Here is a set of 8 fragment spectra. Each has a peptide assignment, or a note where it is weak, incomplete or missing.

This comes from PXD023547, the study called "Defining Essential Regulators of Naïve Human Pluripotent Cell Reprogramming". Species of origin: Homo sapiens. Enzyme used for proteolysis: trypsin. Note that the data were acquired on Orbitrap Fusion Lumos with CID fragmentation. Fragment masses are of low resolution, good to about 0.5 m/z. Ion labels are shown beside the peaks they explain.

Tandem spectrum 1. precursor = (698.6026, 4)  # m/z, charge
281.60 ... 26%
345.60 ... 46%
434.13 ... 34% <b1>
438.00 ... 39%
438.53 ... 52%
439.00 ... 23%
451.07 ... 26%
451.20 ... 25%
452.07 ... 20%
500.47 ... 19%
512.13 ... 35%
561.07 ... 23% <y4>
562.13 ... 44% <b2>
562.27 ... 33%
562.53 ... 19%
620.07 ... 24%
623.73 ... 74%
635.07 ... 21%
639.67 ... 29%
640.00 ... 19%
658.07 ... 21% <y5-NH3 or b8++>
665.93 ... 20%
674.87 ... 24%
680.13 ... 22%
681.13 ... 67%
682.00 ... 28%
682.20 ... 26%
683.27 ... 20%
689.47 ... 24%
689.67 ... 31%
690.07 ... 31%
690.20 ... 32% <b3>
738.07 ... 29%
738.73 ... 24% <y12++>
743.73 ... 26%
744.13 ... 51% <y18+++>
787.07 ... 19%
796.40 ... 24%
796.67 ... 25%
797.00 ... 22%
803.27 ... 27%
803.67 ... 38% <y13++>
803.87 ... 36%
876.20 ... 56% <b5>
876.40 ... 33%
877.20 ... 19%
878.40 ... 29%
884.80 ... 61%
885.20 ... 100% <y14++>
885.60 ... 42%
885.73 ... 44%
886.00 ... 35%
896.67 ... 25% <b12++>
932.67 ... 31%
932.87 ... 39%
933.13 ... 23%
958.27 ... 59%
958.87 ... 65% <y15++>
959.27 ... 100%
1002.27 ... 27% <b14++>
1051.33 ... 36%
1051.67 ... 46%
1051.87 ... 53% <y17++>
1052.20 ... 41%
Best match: [TMTpro]-EQQN[Deamidated]AFYEILHLPN[Deamidated]LNEEQR, probability 50%; [TMTpro]-EQQN[Deamidated]AFYEILHLPNLN[Deamidated]EEQR, probability 25%; [TMTpro]-EQQN[Deamidated]AFYEILHLPNLNEEQ[Deamidated]R, probability 10%; something unlisted, probability 15%
The doubt is over which residue is modified.
Measured neutral mass: 2790.381 Da

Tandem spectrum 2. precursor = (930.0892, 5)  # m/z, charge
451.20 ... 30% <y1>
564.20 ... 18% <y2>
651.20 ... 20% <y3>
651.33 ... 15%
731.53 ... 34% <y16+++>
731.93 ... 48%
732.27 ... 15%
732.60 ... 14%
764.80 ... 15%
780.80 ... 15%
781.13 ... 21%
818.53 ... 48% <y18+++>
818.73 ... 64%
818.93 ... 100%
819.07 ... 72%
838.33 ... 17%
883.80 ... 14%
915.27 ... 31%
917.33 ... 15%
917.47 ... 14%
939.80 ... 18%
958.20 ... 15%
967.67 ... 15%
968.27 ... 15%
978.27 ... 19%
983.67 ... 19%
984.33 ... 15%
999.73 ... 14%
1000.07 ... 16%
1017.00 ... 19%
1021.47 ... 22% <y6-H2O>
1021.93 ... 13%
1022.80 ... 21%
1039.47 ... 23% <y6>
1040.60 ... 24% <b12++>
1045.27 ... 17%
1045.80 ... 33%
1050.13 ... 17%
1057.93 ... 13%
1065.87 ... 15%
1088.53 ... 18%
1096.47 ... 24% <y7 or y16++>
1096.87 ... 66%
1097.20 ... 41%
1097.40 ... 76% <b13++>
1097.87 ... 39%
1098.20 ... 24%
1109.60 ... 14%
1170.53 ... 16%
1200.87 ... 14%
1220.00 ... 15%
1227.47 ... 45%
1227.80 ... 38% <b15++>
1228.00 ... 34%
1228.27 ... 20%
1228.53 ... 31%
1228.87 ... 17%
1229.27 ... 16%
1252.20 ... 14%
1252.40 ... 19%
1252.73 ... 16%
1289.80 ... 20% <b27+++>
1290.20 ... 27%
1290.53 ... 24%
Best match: [TMTpro]-FNK[TMTpro]DQQSAFYEILNM[Oxidation]PN[Deamidated]LNEEQRNGFIQSLK[TMTpro] as its M+1 isotope, probability 20%; [TMTpro]-FNK[TMTpro]DQQSAFYEILNM[Oxidation]PNLNEEQRNGFIQ[Deamidated]SLK[TMTpro] as its M+1 isotope, probability 10%; [TMTpro]-FNK[TMTpro]DQQSAFYEILNM[Oxidation]PNLNEEQRN[Deamidated]GFIQ[Deamidated]SLK[TMTpro], probability 5%; [TMTpro]-FNK[TMTpro]DQQSAFYEILNM[Oxidation]PN[Deamidated]LNEEQRN[Deamidated]GFIQSLK[TMTpro], probability 5%; something unlisted, probability 60%
Measured neutral mass: 4645.410 Da (M+1 peak)

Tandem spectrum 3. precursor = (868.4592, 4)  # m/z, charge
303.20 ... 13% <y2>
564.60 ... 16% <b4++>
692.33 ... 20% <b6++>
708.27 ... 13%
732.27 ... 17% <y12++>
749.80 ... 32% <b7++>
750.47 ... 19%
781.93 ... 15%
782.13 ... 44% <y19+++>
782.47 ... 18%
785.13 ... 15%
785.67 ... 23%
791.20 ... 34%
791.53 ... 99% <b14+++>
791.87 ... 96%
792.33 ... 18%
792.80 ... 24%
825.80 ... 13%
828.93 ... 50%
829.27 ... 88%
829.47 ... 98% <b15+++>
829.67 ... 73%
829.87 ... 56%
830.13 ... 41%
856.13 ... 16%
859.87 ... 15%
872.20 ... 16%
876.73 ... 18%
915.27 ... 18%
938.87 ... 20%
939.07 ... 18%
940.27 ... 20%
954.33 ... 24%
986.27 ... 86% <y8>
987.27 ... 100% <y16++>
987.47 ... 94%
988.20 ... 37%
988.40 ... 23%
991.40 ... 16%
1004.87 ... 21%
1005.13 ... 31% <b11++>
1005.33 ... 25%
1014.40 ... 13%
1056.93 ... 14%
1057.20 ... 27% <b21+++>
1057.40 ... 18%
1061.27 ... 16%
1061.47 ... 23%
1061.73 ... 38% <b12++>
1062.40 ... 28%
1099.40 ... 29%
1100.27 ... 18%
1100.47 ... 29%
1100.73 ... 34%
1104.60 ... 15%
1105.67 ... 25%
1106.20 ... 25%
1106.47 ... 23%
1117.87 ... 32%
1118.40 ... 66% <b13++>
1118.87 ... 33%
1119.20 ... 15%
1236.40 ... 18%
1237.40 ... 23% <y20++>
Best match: [TMTpro]-FNK[TMTpro]EQQN[Deamidated]AFYEILHLPNLTEEQR, probability 55%; [TMTpro]-FNK[TMTpro]EQQNAFYEILHLPN[Deamidated]LTEEQR, probability 10%; [TMTpro]-FN[Deamidated]K[TMTpro]EQQNAFYEILHLPNLTEEQR, probability 10%; something unlisted, probability 25%
The doubt is over which residue is modified.
Measured neutral mass: 3469.808 Da

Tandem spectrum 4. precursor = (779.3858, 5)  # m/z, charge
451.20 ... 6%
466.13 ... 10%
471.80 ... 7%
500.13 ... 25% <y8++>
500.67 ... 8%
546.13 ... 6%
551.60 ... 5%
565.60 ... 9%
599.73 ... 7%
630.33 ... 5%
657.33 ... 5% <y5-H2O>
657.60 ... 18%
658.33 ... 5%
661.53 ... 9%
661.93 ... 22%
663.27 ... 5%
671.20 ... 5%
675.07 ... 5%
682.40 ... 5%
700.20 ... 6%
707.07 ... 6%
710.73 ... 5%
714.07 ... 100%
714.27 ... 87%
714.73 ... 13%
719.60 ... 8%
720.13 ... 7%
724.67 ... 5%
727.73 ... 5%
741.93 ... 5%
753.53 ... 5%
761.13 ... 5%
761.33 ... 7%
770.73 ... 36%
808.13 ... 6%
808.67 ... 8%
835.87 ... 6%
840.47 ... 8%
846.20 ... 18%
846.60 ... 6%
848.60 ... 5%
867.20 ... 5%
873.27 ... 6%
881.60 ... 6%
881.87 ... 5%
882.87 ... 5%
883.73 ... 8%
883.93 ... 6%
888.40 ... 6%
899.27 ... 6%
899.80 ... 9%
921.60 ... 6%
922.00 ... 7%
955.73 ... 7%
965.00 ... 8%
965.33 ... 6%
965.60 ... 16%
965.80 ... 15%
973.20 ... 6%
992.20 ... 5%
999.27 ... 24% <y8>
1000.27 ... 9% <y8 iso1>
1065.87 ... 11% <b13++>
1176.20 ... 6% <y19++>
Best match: [TMTpro]-ADNN[Deamidated]FNK[TMTpro]EQQNAFYEILNMPNLNEEQR, probability 20%; [TMTpro]-ADN[Deamidated]NFNK[TMTpro]EQQNAFYEILNMPNLNEEQR, probability 20%; [TMTpro]-ADNNFN[Deamidated]K[TMTpro]EQQNAFYEILNMPNLNEEQR, probability 10%; [TMTpro]-ADNNFNK[TMTpro]EQ[Deamidated]QNAFYEILNMPNLNEEQR, probability 5%; something unlisted, probability 45%
The doubt is over which residue is modified.
Measured neutral mass: 3891.893 Da

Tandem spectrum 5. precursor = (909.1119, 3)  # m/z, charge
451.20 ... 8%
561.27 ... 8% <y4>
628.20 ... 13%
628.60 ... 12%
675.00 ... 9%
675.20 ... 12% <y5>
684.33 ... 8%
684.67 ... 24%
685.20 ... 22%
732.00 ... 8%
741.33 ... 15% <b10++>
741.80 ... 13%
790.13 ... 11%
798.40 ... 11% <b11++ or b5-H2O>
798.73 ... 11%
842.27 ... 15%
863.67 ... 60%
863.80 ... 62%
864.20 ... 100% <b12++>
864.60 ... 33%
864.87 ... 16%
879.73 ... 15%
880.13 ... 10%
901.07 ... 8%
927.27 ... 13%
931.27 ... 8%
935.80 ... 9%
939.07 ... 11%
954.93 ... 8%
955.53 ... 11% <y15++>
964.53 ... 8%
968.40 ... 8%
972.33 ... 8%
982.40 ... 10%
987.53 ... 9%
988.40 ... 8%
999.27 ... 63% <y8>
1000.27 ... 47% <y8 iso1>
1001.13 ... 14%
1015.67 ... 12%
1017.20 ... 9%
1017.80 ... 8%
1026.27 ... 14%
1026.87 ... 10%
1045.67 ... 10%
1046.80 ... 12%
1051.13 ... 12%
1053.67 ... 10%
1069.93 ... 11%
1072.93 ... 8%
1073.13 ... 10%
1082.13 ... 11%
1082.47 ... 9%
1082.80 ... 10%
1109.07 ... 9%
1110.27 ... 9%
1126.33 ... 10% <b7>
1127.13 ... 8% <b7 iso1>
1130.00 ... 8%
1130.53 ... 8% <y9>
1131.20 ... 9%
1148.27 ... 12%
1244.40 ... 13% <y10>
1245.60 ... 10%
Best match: [TMTpro]-DQQS[Dehydrated]AFYEILNMPNLNEEQR, probability 25%; [TMTpro]-D[Dehydrated]QQSAFYEILNMPNLNEEQR, probability 10%; something unlisted, probability 65%
The doubt is over which residue is modified.
Measured neutral mass: 2724.314 Da

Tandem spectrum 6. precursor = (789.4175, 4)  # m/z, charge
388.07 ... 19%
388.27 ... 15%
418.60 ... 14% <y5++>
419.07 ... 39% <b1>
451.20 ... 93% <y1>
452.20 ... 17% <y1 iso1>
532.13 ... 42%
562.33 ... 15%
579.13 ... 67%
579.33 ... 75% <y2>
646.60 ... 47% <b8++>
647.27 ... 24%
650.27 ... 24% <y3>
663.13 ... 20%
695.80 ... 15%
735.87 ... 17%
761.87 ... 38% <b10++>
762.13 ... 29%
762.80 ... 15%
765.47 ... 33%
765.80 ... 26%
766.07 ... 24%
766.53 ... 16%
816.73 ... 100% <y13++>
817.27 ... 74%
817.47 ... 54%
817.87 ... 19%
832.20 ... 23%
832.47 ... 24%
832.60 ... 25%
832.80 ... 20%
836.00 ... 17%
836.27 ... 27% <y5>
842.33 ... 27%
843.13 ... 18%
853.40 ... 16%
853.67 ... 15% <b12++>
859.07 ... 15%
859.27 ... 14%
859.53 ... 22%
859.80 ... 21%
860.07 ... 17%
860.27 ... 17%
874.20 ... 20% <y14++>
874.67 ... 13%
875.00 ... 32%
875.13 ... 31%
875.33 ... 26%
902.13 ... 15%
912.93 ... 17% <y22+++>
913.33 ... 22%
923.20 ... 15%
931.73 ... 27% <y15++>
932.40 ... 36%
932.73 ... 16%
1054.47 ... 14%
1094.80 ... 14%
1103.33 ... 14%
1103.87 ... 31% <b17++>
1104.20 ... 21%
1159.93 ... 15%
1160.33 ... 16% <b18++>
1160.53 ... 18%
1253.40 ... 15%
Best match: [TMTpro]-NGFIQSLK[Succinyl]DDPSQSANVLGEAQK[TMTpro], probability 85%; something unlisted, probability 15%
Molecular formula: C124[13C]14H222N32[15N]4O47
Measured neutral mass: 3153.641 Da

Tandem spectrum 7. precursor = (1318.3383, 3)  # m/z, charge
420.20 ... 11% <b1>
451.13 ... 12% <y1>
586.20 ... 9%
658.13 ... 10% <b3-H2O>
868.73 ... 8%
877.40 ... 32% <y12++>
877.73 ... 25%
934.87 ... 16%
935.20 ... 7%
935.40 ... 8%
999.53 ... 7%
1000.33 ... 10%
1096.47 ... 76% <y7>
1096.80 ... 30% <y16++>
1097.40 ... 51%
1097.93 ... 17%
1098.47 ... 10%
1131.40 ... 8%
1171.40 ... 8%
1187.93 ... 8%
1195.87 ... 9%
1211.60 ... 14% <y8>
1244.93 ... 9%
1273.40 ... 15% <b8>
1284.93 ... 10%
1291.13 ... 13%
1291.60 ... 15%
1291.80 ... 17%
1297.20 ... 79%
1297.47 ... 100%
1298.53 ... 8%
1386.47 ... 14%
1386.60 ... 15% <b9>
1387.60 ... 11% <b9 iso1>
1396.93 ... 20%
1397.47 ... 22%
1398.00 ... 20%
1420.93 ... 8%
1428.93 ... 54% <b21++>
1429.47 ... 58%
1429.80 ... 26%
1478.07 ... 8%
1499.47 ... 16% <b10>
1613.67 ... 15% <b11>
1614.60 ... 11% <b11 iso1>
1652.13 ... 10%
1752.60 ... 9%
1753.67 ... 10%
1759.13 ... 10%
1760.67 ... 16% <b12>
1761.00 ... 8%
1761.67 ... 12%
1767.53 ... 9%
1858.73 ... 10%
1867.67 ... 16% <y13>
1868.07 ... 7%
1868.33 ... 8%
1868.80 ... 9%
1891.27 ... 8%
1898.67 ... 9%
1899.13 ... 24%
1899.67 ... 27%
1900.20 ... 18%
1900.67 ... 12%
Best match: [TMTpro]-DQQSAFYEILNM[Oxidation]PNLNEEQRN[Deamidated]GFIQSLK[TMTpro] as its M+1 isotope, probability 60%; [TMTpro]-DQQSAFYEILN[Deamidated]M[Oxidation]PNLNEEQRN[Deamidated]GFIQSLK[TMTpro], probability 15%; something unlisted, probability 25%
The extra dalton could be deamidation or an isotope peak.
Measured neutral mass: 3951.993 Da (M+1 peak)

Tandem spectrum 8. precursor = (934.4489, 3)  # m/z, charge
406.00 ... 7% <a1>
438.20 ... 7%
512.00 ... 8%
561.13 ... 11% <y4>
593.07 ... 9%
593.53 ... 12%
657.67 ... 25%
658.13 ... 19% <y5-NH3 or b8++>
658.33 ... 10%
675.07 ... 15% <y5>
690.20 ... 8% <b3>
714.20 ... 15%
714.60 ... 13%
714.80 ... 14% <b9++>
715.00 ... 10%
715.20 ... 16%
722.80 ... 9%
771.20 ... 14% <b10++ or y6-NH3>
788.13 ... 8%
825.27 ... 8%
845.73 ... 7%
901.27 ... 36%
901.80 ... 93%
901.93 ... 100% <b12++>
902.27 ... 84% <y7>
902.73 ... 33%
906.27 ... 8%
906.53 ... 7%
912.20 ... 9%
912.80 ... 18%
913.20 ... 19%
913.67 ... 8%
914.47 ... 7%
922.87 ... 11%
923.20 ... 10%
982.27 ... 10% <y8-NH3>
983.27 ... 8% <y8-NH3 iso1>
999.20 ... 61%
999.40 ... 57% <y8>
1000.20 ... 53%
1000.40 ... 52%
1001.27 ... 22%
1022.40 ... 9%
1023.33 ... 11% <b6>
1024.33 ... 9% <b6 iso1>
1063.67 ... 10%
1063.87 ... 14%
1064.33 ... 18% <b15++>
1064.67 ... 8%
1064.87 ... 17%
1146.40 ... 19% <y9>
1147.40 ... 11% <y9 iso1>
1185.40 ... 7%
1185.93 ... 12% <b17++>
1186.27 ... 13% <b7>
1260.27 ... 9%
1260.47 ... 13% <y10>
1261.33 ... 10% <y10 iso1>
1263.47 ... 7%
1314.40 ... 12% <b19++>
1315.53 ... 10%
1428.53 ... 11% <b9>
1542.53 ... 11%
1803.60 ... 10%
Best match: [TMTpro]-EQQN[Deamidated]AFYEILNM[Oxidation]PNLNEEQR, probability 60%; [TMTpro]-EQ[Deamidated]QNAFYEILNM[Oxidation]PNLNEEQR, probability 10%; [TMTpro]-EQQ[Deamidated]NAFYEILNM[Oxidation]PNLNEEQR, probability 10%; something unlisted, probability 20%
The doubt is over which residue is modified.
Measured neutral mass: 2800.325 Da